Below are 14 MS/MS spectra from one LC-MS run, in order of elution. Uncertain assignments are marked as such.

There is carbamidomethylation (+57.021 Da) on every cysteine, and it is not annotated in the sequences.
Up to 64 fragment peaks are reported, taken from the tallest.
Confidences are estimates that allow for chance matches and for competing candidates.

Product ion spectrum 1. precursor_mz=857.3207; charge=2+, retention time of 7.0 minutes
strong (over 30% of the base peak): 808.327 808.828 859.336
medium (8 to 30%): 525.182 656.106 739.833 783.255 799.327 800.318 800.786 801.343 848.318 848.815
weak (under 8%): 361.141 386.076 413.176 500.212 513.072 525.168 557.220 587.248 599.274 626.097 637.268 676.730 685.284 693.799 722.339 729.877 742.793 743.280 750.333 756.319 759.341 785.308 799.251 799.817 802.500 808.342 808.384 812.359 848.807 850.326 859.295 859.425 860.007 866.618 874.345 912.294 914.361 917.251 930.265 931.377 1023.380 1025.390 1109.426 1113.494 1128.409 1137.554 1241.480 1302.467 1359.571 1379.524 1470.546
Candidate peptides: {"NDKS(ph)EEEQSSSS(ph)VK": 0.60, "NDKS(ph)EEEQSSS(ph)SVK": 0.25, "NDKS(ph)EEEQSS(ph)SSVK": 0.05}
The site of the modification is ambiguous.
Organism: Homo sapiens
Interpreted peaks, assuming the first:
| m/z | ion |
|---|---|
| 413.176 | y3 |
| 500.212 | y4 |
| 587.248 | y5 |
| 931.377 | y8 |
| 742.793 | y12++ |
| 525.168 | b4 |
| 783.255 | b6 |
| 912.294 | b7 |
| 785.308 | y7-NH3 |
| 914.361 | y8-NH3 |
| 693.799 | y12-H3PO4++ |
| 685.284 | b6-H3PO4 |
| 808.327 | parent-H3PO4++ |
| 848.318 | parent-H2O++ |
| 848.807 | parent-NH3++ |
| 808.828 | parent-H3PO4++ isotope |
| 848.815 | parent-H2O++ isotope |

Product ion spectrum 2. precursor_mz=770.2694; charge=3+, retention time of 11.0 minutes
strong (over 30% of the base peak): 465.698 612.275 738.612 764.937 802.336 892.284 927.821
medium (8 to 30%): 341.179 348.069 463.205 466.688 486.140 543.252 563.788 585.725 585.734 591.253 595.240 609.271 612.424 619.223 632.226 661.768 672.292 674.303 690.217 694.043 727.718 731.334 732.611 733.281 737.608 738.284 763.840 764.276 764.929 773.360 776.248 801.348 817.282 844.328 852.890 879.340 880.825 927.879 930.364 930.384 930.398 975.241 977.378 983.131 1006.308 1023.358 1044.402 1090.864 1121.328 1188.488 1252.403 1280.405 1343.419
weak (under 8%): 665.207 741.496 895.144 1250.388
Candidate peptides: {"RGAEEEEEEEDDDS(ph)GEEM(ox)K": 0.90}
Error: +0.8 ppm; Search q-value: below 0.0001; Organism: Homo sapiens
Interpreted peaks:
| m/z | ion |
|---|---|
| 776.248 | y6 |
| 1006.308 | y8 |
| 1121.328 | y9 |
| 1250.388 | y10 |
| 690.217 | y11++ |
| 543.252 | b5 |
| 672.292 | b6 |
| 801.348 | b7 |
| 930.384 | b8 |
| 465.698 | b8++ |
| 1188.488 | b10 |
| 591.253 | y5-H2O |
| 1023.358 | y9-H3PO4 |
| 585.734 | b10-H2O++ |
| 737.608 | parent-H3PO4+++ |
| 764.276 | parent-H2O+++ |

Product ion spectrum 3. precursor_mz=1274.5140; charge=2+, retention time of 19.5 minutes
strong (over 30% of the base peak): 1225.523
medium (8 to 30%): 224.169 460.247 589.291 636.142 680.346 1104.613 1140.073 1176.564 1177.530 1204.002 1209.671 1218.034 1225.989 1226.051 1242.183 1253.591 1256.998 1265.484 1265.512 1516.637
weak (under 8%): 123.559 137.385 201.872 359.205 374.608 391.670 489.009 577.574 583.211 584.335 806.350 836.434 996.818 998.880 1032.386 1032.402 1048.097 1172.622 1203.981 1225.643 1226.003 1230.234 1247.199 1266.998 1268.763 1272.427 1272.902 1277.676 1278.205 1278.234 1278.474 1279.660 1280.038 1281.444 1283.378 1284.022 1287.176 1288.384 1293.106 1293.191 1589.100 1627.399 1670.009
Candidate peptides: {"AAKLS(ph)EGS(ph)QPAEEEEDQETPSR": 0.60, "anything else": 0.40}
Interpreted peaks:
| m/z | ion |
|---|---|
| 359.205 | y3 |
| 460.247 | y4 |
| 589.291 | y5 |
| 1516.637 | y13 |
| 1032.386 | b9 |
| 806.350 | b8-H3PO4 |
| 1225.523 | parent-H3PO4++ |
| 1265.512 | parent-H2O++ |

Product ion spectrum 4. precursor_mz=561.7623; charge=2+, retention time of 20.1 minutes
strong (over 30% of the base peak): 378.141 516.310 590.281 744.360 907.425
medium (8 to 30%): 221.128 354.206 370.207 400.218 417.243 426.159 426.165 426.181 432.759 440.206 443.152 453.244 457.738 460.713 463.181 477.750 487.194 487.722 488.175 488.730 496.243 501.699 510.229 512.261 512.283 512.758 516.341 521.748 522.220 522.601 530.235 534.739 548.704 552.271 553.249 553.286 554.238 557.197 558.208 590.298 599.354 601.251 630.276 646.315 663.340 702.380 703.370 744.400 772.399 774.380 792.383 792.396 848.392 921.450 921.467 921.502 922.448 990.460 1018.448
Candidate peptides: {"NTDEM(ox)VELR": 0.99}
Error: +6.9 ppm; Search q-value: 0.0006; Organism: Homo sapiens
Interpreted peaks:
| m/z | ion |
|---|---|
| 417.243 | y3 |
| 516.310 | y4 |
| 663.340 | y5 |
| 792.396 | y6 |
| 907.425 | y7 |
| 400.218 | y3-NH3 |
| 646.315 | y5-NH3 |
| 774.380 | y6-H2O |
| 990.460 | y8-H2O |
| 553.249 | parent-NH3++ |

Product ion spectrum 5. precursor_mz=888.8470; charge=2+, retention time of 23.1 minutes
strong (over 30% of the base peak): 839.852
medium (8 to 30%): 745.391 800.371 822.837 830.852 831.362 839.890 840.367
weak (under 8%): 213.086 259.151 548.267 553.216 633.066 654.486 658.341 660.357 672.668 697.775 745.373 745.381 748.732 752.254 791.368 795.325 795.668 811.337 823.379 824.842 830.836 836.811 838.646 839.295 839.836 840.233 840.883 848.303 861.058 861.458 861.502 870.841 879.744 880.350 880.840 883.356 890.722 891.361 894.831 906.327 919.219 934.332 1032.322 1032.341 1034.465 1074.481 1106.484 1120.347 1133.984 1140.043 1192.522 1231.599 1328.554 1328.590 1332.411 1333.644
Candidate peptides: {"S(ph)SGHS(ph)SSELSPDAVEK": 0.30, "S(ph)SGHSSS(ph)ELSPDAVEK": 0.30, "S(ph)SGHSS(ph)SELSPDAVEK": 0.25, "anything else": 0.15}
The site of the modification is ambiguous.
Interpreted peaks, assuming the first:
| m/z | ion |
|---|---|
| 658.341 | y6 |
| 745.373 | y7 |
| 1328.554 | y12 |
| 919.219 | b8 |
| 1032.322 | b9 |
| 934.332 | b9-H3PO4 |
| 839.852 | parent-H3PO4++ |

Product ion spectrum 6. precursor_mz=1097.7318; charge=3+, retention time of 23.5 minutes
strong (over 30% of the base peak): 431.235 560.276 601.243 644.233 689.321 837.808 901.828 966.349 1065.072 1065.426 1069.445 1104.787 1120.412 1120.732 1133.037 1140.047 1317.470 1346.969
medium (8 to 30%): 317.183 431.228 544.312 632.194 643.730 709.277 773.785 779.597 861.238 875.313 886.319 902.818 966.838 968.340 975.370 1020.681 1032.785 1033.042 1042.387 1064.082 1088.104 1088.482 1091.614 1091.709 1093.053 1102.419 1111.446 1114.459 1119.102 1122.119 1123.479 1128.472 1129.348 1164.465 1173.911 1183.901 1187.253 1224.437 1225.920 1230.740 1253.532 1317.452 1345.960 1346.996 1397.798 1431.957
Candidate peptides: {"GDEEGLGGEEEEEEEEEEEDDS(ph)AEEGGAAR": 0.90}
Error: +6.0 ppm; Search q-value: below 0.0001; Organism: Homo sapiens
Interpreted peaks:
| m/z | ion |
|---|---|
| 431.235 | y5 |
| 560.276 | y6 |
| 689.321 | y7 |
| 1042.387 | y10 |
| 643.730 | y12++ |
| 901.828 | y16++ |
| 966.349 | y17++ |
| 1224.437 | y21++ |
| 1317.452 | y23++ |
| 1345.960 | y24++ |
| 601.243 | b6 |
| 1102.419 | b11 |
| 1065.072 | parent-H3PO4+++ |
| 1091.709 | parent-H2O+++ |

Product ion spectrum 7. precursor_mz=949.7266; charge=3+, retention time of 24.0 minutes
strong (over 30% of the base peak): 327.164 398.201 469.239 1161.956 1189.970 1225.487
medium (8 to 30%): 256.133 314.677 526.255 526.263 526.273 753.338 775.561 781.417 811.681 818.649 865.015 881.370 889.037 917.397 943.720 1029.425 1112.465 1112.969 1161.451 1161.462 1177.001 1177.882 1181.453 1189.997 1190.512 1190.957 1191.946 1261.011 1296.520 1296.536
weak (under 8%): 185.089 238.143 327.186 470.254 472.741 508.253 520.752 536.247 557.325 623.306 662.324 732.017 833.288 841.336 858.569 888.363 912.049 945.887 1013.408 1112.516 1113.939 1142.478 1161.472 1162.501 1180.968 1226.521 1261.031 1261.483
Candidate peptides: {"(ac)-AAAAAAGPS(ph)PGSGPGDS(ph)PEGPEGEAPERR": 0.45, "(ac)-AAAAAAGPS(ph)PGS(ph)GPGDSPEGPEGEAPERR": 0.40, "anything else": 0.15}
The site of the modification is ambiguous.
Organism: Homo sapiens
Interpreted peaks, assuming the first:
| m/z | ion |
|---|---|
| 557.325 | y4 |
| 314.677 | y5++ |
| 520.752 | y9++ |
| 662.324 | y12++ |
| 1029.425 | y20++ |
| 1161.462 | y22++ |
| 1189.970 | y23++ |
| 1225.487 | y24++ |
| 1261.011 | y25++ |
| 1296.520 | y26++ |
| 888.363 | y27+++ |
| 185.089 | b2 |
| 256.133 | b3 |
| 327.164 | b4 |
| 398.201 | b5 |
| 469.239 | b6 |
| 526.263 | b7 |
| 623.306 | b8 |
| 1112.465 | y22-H3PO4++ |
| 1180.968 | y23-H2O++ |
| 1181.453 | y23-NH3++ |
| 508.253 | b7-H2O |
| 1013.408 | b12-H2O |
| 943.720 | parent-H2O+++ |
| 1112.969 | y22-H3PO4++ isotope |

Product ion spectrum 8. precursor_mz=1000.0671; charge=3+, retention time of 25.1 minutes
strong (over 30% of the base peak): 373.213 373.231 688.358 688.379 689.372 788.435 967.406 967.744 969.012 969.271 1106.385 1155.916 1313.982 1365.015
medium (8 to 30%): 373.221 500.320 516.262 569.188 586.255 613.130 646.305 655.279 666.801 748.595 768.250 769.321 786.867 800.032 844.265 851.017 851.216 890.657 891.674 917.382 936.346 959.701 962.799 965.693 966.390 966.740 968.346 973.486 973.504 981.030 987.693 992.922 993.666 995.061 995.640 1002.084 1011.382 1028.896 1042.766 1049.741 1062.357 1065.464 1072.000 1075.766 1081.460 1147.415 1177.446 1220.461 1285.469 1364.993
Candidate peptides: {"VTSPSSSSSSSSSDSES(ph)DDEADVSEVTPR": 0.35, "VTSPSSSSSSSSSDS(ph)ESDDEADVSEVTPR": 0.15, "VTSPSSSSS(ph)SSSSDSESDDEADVSEVTPR": 0.05, "VTSPSSSSSS(ph)SSSDSESDDEADVSEVTPR": 0.05, "anything else": 0.40}
The site of the modification is ambiguous.
Interpreted peaks, assuming the first:
| m/z | ion |
|---|---|
| 373.221 | y3 |
| 688.358 | y6 |
| 973.504 | y9 |
| 666.801 | y12++ |
| 1220.461 | y23++ |
| 646.305 | b7 |
| 1081.460 | b12 |
| 967.406 | parent-H3PO4+++ |
| 967.744 | parent-H3PO4+++ isotope |

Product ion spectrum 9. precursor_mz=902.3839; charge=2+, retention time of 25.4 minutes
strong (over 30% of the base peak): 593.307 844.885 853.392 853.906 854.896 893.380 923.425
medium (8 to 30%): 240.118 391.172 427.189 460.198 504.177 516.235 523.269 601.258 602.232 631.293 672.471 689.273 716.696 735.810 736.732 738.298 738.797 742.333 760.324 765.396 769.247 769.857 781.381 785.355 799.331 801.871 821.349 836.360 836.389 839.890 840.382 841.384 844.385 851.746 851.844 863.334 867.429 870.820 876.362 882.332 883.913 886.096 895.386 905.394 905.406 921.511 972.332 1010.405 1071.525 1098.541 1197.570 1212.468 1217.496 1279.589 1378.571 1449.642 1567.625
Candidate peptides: {"THSTSSS(ph)LGSGESPFSR": 0.35, "THSTS(ph)SSLGSGESPFSR": 0.15, "T(ph)HSTSSSLGSGESPFSR": 0.15, "THSTSS(ph)SLGSGESPFSR": 0.15, "anything else": 0.20}
The site of the modification is ambiguous.
Interpreted peaks, assuming the first:
| m/z | ion |
|---|---|
| 593.307 | y5 |
| 923.425 | y9 |
| 851.844 | y16++ |
| 427.189 | b4 |
| 601.258 | b6 |
| 905.406 | y9-H2O |
| 1279.589 | y13-H3PO4 |
| 863.334 | b8-H2O |
| 840.382 | b9-H3PO4 |
| 689.273 | b14-H2O++ |
| 853.392 | parent-H3PO4++ |
| 893.380 | parent-H2O++ |

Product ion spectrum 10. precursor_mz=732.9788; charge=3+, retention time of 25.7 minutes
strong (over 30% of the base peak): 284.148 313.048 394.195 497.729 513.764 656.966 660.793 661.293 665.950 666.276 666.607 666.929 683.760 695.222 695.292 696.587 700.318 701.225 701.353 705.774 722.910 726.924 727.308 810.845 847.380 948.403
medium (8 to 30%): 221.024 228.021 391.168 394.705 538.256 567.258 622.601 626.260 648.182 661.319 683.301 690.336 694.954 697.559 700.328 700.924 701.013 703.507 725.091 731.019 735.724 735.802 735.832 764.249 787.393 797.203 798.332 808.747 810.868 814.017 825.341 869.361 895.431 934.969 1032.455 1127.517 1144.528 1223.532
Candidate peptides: {"LSHS(ph)DEKPFECPICNQR": 0.50, "LS(ph)HSDEKPFECPICNQR": 0.40}
The site of the modification is ambiguous.
Organism: Homo sapiens
Interpreted peaks, assuming the first:
| m/z | ion |
|---|---|
| 690.336 | y5 |
| 787.393 | y6 |
| 394.195 | y6++ |
| 1223.532 | y9 |
| 660.793 | y10++ |
| 666.276 | y15+++ |
| 705.774 | b11++ |
| 810.845 | b13++ |
| 700.318 | parent-H3PO4+++ |
| 727.308 | parent-NH3+++ |

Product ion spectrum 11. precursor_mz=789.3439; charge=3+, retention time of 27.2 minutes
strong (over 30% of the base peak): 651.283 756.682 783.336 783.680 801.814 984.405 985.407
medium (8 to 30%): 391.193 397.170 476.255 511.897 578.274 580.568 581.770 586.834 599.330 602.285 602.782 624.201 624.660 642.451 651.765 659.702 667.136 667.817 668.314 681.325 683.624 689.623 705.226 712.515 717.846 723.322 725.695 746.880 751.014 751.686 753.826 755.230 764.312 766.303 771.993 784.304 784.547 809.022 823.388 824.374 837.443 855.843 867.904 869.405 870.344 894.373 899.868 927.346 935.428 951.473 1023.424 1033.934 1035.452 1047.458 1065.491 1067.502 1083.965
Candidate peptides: {"EAVVDLHADDSRIS(ph)EDETER": 0.65, "EAVVDLHADDS(ph)RISEDETER": 0.20, "anything else": 0.15}
The site of the modification is ambiguous.
Organism: Homo sapiens
Interpreted peaks, assuming the first:
| m/z | ion |
|---|---|
| 651.283 | y10++ |
| 766.303 | y12++ |
| 801.814 | y13++ |
| 870.344 | y14++ |
| 984.405 | y16++ |
| 1033.934 | y17++ |
| 1065.491 | b10 |
| 602.285 | y10-H3PO4++ |
| 935.428 | y16-H3PO4++ |
| 1047.458 | b10-H2O |
| 867.904 | b16-H3PO4++ |
| 1023.424 | b18-NH3++ |
| 756.682 | parent-H3PO4+++ |
| 783.336 | parent-H2O+++ |
| 783.680 | parent-NH3+++ |
| 602.782 | y10-H3PO4++ isotope |

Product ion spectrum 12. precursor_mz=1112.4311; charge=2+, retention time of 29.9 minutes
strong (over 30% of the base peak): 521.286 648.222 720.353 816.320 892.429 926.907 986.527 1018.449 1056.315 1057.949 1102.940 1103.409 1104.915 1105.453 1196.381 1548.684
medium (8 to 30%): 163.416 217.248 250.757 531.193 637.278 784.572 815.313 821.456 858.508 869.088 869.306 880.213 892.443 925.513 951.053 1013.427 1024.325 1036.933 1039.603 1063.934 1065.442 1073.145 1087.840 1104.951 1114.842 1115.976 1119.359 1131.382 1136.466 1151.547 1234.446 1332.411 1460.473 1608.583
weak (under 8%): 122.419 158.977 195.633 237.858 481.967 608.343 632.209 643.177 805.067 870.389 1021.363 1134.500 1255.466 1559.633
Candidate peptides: {"GQWDCS(ph)VCCVQNESSSLK": 0.90}
Error: +2.0 ppm; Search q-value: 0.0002; Organism: Homo sapiens
Interpreted peaks:
| m/z | ion |
|---|---|
| 521.286 | y5 |
| 892.443 | y8 |
| 1151.547 | y10 |
| 1332.411 | b10 |
| 1460.473 | b11 |
| 1134.500 | y10-NH3 |
| 1559.633 | y13-H2O |
| 815.313 | b7-H3PO4 |
| 1056.315 | b8-NH3 |
| 1234.446 | b10-H3PO4 |
| 1103.409 | parent-H2O++ |

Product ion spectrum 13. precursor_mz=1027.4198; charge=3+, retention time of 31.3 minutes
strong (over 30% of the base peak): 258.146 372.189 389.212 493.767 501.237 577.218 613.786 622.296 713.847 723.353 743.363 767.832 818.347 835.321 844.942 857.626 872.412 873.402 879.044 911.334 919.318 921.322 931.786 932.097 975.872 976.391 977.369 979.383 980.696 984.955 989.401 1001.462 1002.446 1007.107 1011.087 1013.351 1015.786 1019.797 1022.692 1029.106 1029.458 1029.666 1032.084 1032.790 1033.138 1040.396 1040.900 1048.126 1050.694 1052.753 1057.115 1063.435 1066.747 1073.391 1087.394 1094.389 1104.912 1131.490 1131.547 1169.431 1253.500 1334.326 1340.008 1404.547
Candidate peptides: {"S(ph)ISCEEATCSDTSESILEEEPQENQK": 0.30, "SISCEEATCSDTSES(ph)ILEEEPQENQK": 0.10, "SIS(ph)CEEATCSDTSESILEEEPQENQK": 0.10, "anything else": 0.50}
The site of the modification is ambiguous.
Interpreted peaks, assuming the first:
| m/z | ion |
|---|---|
| 389.212 | y3 |
| 743.363 | y6 |
| 372.189 | y6++ |
| 872.412 | y7 |
| 1001.462 | y8 |
| 501.237 | y8++ |
| 622.296 | y10++ |
| 258.146 | y2-NH3 |
| 613.786 | y10-NH3++ |
| 713.847 | y12-NH3++ |

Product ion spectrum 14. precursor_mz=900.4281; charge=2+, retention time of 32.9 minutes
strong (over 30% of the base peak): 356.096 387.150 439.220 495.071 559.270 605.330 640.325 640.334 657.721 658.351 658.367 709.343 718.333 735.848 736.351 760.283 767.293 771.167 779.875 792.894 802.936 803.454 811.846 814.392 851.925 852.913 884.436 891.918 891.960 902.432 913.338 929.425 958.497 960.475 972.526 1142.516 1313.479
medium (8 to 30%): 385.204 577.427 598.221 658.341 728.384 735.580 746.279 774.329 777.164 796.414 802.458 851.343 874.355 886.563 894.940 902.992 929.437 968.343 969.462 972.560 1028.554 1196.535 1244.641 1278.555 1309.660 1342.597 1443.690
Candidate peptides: {"DTLQTVSSS(ph)PVTEISR": 0.55, "DTLQTVS(ph)SSPVTEISR": 0.20, "DTLQTVSS(ph)SPVTEISR": 0.15}
The site of the modification is ambiguous.
Organism: Homo sapiens
Interpreted peaks, assuming the first:
| m/z | ion |
|---|---|
| 605.330 | y5 |
| 1142.516 | y10 |
| 735.848 | y13++ |
| 559.270 | b5 |
| 658.341 | b6 |
| 1244.641 | y12-H3PO4 |
| 640.334 | b6-H2O |
| 814.392 | b8-H2O |
| 1278.555 | b12-H2O |
| 891.918 | parent-NH3++ |
| 736.351 | y13++ isotope |

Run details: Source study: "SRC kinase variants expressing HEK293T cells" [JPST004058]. The sample is from Homo sapiens. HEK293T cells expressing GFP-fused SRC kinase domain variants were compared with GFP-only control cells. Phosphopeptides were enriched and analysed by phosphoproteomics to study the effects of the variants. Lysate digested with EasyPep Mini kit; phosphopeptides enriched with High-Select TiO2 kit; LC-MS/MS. The sample: strain: HEK293T; material: cell lysate; extract: TiO2 phosphopeptide enrichment; genotype: GFP only (control). Peptides were produced with trypsin as the protease.